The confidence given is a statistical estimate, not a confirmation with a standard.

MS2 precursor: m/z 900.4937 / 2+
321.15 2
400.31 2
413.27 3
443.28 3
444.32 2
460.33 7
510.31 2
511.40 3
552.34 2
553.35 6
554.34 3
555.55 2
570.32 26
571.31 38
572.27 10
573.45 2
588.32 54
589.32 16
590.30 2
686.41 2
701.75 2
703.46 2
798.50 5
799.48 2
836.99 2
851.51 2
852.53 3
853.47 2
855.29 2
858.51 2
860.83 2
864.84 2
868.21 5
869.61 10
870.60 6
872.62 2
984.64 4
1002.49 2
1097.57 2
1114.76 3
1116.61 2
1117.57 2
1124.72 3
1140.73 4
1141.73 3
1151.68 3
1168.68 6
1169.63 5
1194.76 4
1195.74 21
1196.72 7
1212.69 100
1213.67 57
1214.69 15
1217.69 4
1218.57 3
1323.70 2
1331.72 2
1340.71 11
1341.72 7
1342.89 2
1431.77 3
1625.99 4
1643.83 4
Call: RLVTITNVSLDQPGMR
Match confidence: 0.99
Other candidates: none close
Elemental formula: C76H134N24O24S | Theoretical neutral mass: 1798.9724 Da | Error: +0.3 ppm | Share of listed intensity explained: 76% | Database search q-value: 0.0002 | Species: Trypanosoma cruzi | Observed mass: 1798.973 Da | Residues the ladder does not order: L2-V3, T4-I5, N7-S9, P13-R16
Assigned peaks:
460.33	y4
588.32	y5
703.46	y6
1116.61	y10
1217.69	y11
1431.77	y13
1643.83	y15
984.64	b9
1097.57	b10
1212.69	b11
1340.71	b12
570.32	y5-H2O
571.31	y5-NH3
686.41	y6-NH3
1194.76	b11-H2O
1195.74	b11-NH3
1323.70	b12-NH3
869.61	a8
572.27	y5-NH3 isotope
589.32	y5 isotope
1196.72	b11-NH3 isotope
1213.67	b11 isotope
1218.57	y11 isotope
1341.72	b12 isotope

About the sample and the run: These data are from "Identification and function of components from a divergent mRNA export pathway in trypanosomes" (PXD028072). The biological source of the sample is Trypanosoma cruzi Dm28c. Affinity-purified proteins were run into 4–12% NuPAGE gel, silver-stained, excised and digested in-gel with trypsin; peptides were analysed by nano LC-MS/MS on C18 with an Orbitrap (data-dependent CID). The sample: strain: Dm28c; genotype: wild type. The protein sample was treated with trypsin for digestion. MS used: LTQ Orbitrap XL ETD. Expect fragment mass errors of up to 0.5 m/z.